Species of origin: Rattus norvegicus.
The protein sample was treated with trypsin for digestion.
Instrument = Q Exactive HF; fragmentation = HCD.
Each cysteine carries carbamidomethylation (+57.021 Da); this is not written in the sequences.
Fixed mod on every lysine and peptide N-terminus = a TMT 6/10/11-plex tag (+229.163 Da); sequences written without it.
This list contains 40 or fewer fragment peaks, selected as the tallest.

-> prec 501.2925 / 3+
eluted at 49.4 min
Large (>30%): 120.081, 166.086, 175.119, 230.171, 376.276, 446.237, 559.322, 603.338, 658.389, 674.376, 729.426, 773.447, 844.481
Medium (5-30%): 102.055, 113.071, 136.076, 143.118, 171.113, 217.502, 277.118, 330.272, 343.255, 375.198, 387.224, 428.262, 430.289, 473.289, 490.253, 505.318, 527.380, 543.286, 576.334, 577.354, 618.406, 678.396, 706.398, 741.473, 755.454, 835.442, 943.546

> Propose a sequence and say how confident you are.
1) EMLAVAVLAAER, 99%

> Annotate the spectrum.
ion	m/z
y1	175.12
y3	375.20
y4	446.24
y5	559.32
y6	658.39
y7	729.43
b2	490.25
b3	603.34
b4	674.38
b5	773.45
b6	844.48
b7	943.55
AV-CO internal	143.12
AV internal	171.11
imm(E)	102.06
tag ion	230.17

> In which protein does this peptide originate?
Golgi-resident adenosine 3',5'-bisphosphate 3'-phosphatase (Bpnt2, D4AD37), residues 63 to 74.

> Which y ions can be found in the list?
y1, y3, y4, y5, y6 and y7.